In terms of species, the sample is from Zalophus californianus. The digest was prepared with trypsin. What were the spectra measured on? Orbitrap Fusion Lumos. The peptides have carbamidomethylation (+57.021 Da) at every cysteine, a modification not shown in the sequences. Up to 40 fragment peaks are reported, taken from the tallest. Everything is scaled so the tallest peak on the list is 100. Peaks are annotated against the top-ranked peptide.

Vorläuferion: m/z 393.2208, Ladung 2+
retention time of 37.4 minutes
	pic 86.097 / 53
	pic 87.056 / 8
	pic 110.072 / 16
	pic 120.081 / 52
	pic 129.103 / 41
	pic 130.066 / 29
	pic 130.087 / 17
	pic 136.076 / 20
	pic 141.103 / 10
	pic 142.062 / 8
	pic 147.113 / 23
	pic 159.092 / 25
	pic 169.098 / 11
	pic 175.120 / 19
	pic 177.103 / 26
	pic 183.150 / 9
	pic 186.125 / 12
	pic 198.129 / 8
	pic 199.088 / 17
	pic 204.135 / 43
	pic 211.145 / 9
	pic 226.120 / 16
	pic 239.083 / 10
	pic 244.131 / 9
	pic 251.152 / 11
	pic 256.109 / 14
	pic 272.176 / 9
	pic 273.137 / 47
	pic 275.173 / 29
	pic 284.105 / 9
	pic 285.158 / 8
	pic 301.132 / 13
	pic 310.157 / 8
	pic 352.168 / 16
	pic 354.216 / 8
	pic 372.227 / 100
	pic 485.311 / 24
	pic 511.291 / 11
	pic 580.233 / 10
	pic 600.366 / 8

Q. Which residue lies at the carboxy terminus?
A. Lysine, symbol K.

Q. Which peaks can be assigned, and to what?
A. y1 (147.113); y2 (204.135); y3 (275.173); y4 (372.227); y5 (485.311); b2 (301.132); y1-H2O (129.103); y1-NH3 (130.087); y2-H2O (186.125); y4-H2O (354.216); b2-NH3 (284.105); a1 (87.056); a2 (273.137); int PA-CO (141.103); int PA (169.098); int IP-CO (183.150); int IP (211.145); int PAG (226.120); imm. L/I (86.097); imm. W (159.092)

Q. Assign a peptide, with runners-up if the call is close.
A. NWIPAGK
Match confidence: almost certain

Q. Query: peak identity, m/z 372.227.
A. m/z 372.227 represents y4, namely the last 4 residues (PAGK), charge 1+.

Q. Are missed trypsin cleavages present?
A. No, none.